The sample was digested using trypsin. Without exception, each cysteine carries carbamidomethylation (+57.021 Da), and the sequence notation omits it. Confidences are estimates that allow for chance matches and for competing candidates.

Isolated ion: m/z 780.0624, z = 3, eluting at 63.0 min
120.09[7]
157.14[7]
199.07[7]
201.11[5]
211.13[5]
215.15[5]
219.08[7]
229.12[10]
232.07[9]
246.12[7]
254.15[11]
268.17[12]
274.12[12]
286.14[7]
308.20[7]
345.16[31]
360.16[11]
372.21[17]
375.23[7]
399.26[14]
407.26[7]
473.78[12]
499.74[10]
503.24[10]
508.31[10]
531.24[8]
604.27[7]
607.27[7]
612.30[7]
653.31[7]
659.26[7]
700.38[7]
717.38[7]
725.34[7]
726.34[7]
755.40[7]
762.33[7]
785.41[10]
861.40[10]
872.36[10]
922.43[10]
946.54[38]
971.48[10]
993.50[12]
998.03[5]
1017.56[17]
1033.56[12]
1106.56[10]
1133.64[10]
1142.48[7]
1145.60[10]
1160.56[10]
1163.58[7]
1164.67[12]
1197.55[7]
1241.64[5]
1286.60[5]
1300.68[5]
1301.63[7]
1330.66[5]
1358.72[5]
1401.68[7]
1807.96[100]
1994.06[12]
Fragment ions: 246.12 [a2], 274.12 [b2], 308.20 [int PPL], 345.16 [b3], 508.31 [int PPLVT], 531.24 [b4], 725.34 [b6], 993.50 [y8], 1106.56 [y9], 1145.60 [y10-H2O], 1163.58 [y10], 1300.68 [y11], 1401.68 [y12], 1807.96 [y16], 1994.06 [y17]
Matches:
#1 LCAWPPLVTHGLAFQAWSQR (confidence 90%)
Modifications: only the fixed ones | Formula: C109H160N30O26S | Monoisotopic mass: 2337.1841 Da | Mass error: -8.0 ppm | Explained intensity: 35% | Neutral mass: 2337.165 Da